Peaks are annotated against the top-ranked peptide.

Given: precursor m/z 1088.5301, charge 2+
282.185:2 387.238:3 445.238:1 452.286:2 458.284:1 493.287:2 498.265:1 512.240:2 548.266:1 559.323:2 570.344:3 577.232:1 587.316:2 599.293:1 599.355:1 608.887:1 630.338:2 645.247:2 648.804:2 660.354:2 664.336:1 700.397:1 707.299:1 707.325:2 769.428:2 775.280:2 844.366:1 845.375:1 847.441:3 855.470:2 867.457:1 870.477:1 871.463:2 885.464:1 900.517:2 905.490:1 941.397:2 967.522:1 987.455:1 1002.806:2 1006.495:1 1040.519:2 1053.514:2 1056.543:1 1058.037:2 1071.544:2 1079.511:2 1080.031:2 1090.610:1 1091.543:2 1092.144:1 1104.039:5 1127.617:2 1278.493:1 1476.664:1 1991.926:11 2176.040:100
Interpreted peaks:
ion	m/z
b3	282.185
b5	452.286
b6	599.355
b7	700.397
y6	707.299
b8-H2O	769.428
y7	844.366
y7 M+1	845.375
b9	900.517
y8	941.397
y18-H2O^2	987.455
prec-H2O^2	1079.511
prec-NH3^2	1080.031
y13	1476.664
y18	1991.926
prec	2176.040
Match: ALPVAFTSLTM(+15.99)SPHC(+57.02)GDEVK
Chance of being right: 0.90
Calculated monoisotopic mass: 2175.0340 Da | Mass error: +5.3 ppm | Matched intensity: 66% | Backbone bonds with an ion: 9 of 19

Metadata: The sample originates from Caulobacter vibrioides NA1000. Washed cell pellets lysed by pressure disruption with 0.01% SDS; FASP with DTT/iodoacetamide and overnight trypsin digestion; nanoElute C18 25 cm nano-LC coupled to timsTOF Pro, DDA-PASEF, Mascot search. Experimental condition: strain: NA1000; material: whole cells. Enzymatic digestion was performed using trypsin. Acquired on timsTOF Pro.